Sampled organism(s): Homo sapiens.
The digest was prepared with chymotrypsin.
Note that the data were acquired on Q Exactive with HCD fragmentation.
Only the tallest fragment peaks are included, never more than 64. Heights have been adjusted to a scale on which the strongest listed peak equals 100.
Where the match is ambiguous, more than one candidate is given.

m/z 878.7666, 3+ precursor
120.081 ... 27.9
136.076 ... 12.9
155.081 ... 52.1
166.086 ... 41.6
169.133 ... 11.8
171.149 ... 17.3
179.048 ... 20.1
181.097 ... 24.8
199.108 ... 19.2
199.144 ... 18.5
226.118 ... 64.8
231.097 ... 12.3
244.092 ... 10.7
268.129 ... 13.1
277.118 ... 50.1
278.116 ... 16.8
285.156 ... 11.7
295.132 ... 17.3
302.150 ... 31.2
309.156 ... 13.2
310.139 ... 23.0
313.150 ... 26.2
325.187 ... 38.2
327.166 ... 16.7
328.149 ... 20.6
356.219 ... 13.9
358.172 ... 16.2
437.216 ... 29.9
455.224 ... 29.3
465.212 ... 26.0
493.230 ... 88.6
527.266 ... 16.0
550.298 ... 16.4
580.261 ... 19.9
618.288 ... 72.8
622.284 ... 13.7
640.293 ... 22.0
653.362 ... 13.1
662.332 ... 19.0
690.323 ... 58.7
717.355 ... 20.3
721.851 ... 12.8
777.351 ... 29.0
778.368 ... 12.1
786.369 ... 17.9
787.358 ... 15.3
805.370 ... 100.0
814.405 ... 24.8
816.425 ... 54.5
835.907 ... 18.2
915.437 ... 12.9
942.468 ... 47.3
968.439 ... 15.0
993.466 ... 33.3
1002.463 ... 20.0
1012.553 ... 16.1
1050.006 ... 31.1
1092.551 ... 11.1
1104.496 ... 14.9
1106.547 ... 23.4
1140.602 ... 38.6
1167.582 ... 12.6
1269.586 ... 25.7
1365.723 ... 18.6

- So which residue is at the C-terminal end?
  Phenylalanine (F)

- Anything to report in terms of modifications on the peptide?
  Nope.

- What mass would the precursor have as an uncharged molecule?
  The neutral mass is 2633.278 Da, from (m/z − 1.00728) × 3.

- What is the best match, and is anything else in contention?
  VVPTQQYPVQPGAPGFYPGASPTEF, probability 99%

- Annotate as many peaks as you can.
  120.081 [immonium F], 136.076 [immonium Y], 166.086 [y(1)], 171.149 [a(2)], 199.144 [b(2)], 226.118 [int PGA], 277.118 [y(2)-H2O], 295.132 [y(2)], 302.150 [int PGF], 309.156 [int PTQ-H2O], 310.139 [int PTE-H2O], 313.150 [int PGAS], 325.187 [int PVQ], 327.166 [int PTQ], 328.149 [int PTE], 358.172 [int TQQ], 455.224 [int PTQQ], 465.212 [int PGFY], 493.230 [y(4)], 527.266 [int PGAPGF], 550.298 [int PVQPGA], 580.261 [y(5)], 618.288 [int PTQQY], 653.362 [b(6)], 787.358 [y(8)-H2O], 805.370 [y(8)], 816.425 [b(7)], 968.439 [y(9)], 1012.553 [b(9)], 1140.602 [b(10)], 1269.586 [y(12)], 1365.723 [b(13)]

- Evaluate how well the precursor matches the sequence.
  Calculated m/z 878.7673 implies an error of -0.8 ppm.

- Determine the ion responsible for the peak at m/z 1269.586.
  The peak at m/z 1269.586 comes from y(12), that is, the last 12 residues (PGFYPGASPTEF), charge 1+.

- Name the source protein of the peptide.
  Eukaryotic translation initiation factor 4 gamma 1 (EIF4G1, Q04637), residues 114 to 138.